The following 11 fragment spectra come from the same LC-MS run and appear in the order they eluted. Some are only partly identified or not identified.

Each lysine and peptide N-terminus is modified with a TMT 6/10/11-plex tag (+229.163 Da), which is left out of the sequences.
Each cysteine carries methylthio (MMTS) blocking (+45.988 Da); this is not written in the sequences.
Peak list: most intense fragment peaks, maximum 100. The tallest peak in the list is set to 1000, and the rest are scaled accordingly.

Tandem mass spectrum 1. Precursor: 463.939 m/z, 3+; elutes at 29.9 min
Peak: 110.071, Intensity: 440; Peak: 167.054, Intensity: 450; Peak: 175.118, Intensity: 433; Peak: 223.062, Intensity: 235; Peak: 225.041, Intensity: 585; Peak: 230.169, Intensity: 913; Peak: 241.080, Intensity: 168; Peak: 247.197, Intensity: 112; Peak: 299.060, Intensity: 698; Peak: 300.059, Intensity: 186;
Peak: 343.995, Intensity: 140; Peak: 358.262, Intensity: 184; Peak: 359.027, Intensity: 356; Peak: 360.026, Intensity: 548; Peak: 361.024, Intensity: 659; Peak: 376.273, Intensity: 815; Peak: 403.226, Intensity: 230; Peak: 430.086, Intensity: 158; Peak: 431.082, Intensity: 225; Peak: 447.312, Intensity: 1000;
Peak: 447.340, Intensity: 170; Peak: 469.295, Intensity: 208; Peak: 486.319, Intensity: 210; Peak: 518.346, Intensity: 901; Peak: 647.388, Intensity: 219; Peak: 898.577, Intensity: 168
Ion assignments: none
Best hit: unidentified

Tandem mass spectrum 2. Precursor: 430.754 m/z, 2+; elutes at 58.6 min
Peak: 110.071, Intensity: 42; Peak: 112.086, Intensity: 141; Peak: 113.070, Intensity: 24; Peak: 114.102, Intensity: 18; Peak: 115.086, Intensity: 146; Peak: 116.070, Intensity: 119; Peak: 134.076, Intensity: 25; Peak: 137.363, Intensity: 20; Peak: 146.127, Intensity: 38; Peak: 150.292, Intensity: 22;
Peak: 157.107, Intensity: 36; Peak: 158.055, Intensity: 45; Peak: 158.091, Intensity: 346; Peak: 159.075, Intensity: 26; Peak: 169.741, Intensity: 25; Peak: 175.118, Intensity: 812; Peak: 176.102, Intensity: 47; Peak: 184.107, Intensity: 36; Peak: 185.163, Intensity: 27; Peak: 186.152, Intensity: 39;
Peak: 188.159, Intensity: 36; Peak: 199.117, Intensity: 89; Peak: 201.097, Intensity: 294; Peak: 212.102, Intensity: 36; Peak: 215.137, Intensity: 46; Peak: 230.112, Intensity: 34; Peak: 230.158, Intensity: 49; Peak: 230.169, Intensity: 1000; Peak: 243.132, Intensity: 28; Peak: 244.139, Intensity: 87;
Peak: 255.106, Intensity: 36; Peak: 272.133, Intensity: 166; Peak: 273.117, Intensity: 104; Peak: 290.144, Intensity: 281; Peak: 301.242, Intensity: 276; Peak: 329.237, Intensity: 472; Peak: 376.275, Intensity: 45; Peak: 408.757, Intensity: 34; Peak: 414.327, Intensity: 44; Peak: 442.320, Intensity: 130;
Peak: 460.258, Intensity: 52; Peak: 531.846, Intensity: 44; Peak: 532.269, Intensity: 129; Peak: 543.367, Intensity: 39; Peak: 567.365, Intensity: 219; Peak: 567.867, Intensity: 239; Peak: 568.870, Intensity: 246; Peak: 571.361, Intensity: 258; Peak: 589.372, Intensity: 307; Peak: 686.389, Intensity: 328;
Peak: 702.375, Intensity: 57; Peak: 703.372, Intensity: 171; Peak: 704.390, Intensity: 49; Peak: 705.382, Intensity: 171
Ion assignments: none
Best hit: no confident match

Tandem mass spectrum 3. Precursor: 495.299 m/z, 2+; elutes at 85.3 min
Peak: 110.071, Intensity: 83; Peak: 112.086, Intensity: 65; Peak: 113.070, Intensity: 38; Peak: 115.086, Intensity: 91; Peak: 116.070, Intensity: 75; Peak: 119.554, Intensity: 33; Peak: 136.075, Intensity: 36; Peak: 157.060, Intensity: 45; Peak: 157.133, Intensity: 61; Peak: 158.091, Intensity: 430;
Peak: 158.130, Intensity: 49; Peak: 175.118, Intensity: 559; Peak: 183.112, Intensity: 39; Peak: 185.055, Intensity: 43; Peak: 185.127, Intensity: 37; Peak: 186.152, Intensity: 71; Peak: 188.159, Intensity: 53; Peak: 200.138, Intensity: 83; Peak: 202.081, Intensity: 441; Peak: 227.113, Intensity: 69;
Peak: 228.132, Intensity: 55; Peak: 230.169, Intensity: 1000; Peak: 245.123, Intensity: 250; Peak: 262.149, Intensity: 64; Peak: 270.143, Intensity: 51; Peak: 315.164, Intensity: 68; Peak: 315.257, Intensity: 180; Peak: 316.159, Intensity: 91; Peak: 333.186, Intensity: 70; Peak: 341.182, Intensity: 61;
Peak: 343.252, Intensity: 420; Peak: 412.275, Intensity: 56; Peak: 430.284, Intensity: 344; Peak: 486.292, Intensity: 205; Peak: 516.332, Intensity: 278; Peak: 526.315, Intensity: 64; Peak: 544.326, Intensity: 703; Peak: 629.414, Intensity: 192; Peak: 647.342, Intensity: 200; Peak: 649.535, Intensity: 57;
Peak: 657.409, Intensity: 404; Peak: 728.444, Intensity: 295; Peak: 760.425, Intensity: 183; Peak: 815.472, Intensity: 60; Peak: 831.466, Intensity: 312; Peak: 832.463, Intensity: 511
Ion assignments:
175.118 y1 +R
262.149 y2 +S
333.186 y3 +A
647.342 y6 +SNL
343.252 b1 +L
430.284 b2 +S
544.326 b3 +N
657.409 b4 +L
728.444 b5 +A
815.472 b6 +S
158.091 y1-NH3
245.123 y2-NH3
316.159 y3-NH3
412.275 b2-H2O
526.315 b3-H2O
315.257 a1
516.332 a3
629.414 a4
486.292 parent-H2O 2+
157.133 internal LA-CO
185.127 internal LA
200.138 internal NL-CO
202.081 internal SN
228.132 internal NL
315.164 internal SNL
112.086 imm. R-NH3
230.169 tag ion
Best hit: LSNLASR (medium, 80%)

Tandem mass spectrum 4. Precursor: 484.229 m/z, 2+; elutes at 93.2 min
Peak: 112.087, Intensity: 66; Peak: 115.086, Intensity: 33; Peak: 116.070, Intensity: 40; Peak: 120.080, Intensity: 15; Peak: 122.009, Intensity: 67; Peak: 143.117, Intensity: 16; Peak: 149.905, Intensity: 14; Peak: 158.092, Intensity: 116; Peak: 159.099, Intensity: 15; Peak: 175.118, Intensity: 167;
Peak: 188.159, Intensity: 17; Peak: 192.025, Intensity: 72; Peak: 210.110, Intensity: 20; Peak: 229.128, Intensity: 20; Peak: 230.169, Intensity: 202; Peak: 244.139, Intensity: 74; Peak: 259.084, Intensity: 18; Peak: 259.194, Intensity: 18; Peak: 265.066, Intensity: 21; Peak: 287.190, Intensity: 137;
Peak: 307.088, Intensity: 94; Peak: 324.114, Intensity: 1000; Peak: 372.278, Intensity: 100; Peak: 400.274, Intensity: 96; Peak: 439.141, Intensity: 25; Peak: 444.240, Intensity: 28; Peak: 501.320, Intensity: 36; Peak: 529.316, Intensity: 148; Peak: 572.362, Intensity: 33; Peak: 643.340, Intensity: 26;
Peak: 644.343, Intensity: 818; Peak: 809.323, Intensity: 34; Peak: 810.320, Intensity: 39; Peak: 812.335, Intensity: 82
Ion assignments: none
Best hit: no confident match

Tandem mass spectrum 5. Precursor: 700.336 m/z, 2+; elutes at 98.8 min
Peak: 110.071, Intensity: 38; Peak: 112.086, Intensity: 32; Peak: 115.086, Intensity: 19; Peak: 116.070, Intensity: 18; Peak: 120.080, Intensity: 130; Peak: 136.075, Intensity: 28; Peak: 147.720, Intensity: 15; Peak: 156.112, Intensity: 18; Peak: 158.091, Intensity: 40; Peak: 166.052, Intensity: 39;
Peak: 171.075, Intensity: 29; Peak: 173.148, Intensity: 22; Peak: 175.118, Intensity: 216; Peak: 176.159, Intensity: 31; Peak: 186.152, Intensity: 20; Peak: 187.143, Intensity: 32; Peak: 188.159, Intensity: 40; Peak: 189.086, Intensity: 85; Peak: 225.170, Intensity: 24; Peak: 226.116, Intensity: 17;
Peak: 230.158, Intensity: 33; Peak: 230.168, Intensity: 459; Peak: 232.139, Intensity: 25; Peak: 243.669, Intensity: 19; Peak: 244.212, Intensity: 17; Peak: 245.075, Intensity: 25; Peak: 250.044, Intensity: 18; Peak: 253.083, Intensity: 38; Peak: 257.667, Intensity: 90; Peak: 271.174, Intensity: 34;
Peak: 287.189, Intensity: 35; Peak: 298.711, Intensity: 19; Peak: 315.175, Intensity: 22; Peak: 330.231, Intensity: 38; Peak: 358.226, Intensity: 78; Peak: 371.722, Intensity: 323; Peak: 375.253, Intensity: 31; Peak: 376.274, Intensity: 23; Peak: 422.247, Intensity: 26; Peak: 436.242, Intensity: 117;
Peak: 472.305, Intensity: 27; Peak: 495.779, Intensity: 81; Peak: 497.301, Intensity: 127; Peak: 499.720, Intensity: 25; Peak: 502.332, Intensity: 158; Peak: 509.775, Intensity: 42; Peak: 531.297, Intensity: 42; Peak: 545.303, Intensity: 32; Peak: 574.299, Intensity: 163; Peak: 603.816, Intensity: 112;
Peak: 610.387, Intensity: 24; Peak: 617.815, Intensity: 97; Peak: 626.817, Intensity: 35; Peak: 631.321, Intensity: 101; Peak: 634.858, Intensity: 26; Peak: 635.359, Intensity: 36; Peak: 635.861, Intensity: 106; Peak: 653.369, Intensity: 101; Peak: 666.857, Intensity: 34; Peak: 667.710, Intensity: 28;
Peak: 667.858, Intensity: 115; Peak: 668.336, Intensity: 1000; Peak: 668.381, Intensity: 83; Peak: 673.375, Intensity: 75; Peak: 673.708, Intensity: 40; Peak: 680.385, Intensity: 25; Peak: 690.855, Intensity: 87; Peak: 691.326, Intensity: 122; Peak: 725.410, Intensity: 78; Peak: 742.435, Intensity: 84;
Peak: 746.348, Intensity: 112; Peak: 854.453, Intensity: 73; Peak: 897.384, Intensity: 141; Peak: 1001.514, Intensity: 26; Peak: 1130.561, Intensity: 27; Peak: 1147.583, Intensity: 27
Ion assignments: none
Best hit: no reliable match

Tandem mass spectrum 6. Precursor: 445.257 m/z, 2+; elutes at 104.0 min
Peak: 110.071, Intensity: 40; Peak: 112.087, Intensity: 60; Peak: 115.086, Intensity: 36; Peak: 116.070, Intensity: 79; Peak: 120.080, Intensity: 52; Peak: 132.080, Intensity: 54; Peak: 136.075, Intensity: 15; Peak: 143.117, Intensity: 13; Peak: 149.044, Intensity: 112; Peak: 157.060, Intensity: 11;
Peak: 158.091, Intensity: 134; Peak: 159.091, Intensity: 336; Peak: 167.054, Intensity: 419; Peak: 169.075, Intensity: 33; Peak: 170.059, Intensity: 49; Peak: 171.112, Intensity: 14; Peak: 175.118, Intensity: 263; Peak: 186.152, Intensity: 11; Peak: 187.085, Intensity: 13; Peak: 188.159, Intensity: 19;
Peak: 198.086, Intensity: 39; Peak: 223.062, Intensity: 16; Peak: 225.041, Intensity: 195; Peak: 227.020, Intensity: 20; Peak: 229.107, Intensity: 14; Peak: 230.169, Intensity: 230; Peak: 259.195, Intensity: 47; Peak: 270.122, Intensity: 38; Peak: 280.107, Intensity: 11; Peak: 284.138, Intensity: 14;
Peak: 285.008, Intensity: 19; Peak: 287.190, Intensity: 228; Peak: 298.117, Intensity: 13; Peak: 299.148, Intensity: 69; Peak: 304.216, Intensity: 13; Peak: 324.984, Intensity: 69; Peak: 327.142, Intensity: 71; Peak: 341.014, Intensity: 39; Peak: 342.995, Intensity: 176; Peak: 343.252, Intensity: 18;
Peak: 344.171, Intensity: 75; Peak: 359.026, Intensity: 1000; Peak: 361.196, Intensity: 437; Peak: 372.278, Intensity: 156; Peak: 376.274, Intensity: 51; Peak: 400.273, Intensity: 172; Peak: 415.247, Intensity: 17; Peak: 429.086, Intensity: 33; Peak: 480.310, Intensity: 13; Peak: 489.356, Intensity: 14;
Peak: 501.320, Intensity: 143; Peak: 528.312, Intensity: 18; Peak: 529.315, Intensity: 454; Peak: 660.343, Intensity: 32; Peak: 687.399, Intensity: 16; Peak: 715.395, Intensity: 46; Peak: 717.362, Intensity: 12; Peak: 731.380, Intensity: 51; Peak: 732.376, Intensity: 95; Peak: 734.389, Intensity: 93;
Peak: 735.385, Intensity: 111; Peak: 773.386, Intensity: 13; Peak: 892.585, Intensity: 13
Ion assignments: none
Best hit: unassigned

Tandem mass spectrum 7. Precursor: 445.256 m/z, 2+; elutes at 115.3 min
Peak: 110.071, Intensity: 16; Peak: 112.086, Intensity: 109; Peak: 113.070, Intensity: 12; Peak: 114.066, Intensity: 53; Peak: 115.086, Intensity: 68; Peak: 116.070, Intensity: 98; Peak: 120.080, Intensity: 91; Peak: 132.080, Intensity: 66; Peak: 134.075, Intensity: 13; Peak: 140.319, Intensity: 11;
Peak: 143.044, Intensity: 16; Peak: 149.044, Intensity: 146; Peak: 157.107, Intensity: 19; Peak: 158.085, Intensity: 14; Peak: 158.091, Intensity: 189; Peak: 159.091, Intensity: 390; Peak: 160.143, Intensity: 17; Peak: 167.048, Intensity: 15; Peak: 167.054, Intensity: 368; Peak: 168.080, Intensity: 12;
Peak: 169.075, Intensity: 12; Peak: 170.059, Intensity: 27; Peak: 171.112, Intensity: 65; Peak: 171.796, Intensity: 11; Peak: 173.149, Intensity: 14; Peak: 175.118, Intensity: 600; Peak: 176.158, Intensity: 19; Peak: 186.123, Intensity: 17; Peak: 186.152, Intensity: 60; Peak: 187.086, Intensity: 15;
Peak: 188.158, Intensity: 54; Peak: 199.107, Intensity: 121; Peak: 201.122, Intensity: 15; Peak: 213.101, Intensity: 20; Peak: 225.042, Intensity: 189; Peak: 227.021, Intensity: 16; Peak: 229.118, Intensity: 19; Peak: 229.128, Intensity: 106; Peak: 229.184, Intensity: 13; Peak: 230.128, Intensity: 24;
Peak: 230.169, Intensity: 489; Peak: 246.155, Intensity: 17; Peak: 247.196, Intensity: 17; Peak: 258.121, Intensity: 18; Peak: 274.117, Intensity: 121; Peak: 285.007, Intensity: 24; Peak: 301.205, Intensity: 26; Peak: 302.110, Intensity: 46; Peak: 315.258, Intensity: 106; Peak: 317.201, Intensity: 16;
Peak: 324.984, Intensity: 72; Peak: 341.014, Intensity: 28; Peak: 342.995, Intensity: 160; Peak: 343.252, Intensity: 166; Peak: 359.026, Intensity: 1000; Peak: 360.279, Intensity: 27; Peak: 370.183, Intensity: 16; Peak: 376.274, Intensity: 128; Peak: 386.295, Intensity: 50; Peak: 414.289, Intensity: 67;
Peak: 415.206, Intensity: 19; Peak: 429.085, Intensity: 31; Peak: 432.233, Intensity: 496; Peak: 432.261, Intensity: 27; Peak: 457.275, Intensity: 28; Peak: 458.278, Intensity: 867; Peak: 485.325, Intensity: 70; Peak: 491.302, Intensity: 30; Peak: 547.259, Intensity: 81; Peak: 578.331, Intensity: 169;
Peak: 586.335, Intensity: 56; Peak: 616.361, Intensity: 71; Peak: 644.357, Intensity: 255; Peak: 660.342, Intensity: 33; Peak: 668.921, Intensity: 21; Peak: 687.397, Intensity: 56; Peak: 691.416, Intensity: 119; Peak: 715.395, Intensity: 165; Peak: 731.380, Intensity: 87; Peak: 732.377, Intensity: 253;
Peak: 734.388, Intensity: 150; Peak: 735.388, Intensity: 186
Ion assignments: none
Best hit: no peptide assigned

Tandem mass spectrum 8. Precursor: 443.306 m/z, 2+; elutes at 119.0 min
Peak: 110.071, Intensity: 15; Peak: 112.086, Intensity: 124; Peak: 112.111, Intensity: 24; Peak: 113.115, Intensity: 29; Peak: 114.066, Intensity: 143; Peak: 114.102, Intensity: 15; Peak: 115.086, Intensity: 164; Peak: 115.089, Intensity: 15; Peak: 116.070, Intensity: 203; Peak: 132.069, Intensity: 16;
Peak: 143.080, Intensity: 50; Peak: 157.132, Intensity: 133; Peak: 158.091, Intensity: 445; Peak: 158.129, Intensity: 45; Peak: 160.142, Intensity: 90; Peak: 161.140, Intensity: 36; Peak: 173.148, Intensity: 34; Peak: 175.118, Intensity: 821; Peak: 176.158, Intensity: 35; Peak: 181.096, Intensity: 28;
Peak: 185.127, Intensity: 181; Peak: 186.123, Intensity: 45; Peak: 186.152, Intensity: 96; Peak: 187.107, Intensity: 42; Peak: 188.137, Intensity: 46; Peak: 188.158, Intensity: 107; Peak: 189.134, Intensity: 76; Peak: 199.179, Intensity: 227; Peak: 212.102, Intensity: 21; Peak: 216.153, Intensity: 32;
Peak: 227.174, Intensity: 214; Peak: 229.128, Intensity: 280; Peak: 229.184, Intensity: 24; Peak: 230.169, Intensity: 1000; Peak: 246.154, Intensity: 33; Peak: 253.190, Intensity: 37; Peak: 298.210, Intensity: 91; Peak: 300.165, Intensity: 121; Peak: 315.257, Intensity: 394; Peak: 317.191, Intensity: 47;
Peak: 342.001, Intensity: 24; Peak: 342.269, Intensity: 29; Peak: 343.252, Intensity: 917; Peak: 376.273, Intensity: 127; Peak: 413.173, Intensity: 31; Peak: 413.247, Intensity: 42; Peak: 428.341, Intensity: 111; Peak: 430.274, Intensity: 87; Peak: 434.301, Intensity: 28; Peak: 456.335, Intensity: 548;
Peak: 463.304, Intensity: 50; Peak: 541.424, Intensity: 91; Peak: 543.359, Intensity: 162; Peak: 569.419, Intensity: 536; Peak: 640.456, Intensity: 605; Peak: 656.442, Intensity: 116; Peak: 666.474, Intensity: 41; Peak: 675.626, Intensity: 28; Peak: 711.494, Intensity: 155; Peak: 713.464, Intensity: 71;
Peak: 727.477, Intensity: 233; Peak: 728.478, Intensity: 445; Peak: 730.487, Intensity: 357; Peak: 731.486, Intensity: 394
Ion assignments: none
Best hit: unknown

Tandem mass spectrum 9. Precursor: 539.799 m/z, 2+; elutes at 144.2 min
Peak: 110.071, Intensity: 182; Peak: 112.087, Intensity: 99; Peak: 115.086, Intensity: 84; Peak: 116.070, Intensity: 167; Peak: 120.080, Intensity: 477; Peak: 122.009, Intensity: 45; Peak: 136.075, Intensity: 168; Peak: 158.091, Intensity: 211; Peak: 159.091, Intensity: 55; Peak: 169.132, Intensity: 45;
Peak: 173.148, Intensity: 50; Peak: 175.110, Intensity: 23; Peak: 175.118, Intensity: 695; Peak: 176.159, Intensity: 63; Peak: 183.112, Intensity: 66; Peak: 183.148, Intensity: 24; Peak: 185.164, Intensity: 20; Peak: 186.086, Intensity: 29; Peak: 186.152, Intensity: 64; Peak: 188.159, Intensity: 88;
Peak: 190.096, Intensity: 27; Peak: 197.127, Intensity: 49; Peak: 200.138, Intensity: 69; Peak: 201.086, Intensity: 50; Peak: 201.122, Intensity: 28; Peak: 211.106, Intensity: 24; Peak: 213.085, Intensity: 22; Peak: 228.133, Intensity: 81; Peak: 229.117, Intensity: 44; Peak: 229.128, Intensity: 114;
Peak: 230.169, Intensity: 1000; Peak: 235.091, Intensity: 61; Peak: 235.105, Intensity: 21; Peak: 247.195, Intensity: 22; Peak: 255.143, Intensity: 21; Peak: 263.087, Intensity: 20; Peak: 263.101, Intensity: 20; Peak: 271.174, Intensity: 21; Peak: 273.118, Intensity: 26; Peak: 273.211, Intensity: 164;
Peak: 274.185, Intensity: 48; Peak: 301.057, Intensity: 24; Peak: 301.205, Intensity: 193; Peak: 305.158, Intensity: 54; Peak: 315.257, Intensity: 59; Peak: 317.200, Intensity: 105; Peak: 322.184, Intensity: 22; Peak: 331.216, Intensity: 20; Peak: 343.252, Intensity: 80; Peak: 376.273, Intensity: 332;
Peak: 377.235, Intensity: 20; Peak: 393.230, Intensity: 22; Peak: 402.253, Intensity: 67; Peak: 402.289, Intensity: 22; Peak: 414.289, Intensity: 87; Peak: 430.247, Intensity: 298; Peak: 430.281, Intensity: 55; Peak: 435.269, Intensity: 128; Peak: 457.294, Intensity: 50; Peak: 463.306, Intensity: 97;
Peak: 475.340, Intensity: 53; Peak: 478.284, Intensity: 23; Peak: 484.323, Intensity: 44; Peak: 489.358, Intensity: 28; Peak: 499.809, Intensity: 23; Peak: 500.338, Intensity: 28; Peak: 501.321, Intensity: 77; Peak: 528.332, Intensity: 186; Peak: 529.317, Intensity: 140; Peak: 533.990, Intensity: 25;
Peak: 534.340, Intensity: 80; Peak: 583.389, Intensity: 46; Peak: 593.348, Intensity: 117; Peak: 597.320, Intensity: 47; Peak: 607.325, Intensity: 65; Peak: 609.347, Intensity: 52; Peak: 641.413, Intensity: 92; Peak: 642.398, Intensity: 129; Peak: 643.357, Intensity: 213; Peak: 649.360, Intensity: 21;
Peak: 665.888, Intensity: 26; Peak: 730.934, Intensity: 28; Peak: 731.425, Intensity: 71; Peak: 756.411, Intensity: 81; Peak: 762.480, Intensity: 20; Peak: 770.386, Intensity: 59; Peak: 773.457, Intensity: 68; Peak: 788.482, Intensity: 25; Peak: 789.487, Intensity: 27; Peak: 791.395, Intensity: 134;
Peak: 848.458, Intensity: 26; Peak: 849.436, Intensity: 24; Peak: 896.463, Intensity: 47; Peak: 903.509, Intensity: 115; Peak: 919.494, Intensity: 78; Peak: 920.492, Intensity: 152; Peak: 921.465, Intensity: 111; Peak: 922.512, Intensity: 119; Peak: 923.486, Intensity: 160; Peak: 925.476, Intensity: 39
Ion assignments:
175.118 y1 +R
301.205 b1 +A
430.247 b2 +E
529.317 b3 +V
642.398 b4 +L
791.395 b5 +C
158.091 y1-NH3
271.174 y2-NH3
273.211 a1
402.253 a2
501.321 a3
112.087 imm. R-NH3
230.169 tag ion
Best hit: AEVLCLR (medium, 70%)
Further peaks fit a co-eluting peptide: YGFIEGHVVIPR, charge 3, m/z 539.31; its peaks: y4 484.323, y5 583.389, b3 597.320, b6 896.463

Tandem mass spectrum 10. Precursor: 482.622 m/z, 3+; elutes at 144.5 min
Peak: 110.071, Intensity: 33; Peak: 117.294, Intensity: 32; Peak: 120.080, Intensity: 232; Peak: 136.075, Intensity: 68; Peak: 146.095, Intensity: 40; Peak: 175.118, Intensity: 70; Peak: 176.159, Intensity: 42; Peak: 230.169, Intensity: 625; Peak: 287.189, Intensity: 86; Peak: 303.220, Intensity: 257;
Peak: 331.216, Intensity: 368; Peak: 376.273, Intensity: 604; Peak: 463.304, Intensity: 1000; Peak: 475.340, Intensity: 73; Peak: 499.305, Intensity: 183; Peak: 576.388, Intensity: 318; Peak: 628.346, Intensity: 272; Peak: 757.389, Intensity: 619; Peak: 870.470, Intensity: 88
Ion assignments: none
Best hit: no reliable match

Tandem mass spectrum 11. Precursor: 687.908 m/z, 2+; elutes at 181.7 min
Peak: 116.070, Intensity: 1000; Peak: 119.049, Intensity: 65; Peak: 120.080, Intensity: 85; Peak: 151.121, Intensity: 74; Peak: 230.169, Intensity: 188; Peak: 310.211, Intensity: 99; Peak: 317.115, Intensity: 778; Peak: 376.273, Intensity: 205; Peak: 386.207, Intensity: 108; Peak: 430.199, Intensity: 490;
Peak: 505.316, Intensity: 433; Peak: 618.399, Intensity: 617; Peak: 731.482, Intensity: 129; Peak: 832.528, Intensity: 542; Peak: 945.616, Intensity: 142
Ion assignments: none
Best hit: no reliable match

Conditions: The study's record names Mus musculus and Rattus norvegicus. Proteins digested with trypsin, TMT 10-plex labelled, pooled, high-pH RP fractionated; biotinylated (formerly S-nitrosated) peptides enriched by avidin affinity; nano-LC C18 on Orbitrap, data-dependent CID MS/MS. The peptides come from proteins digested with trypsin. Spectra from Q Exactive HF.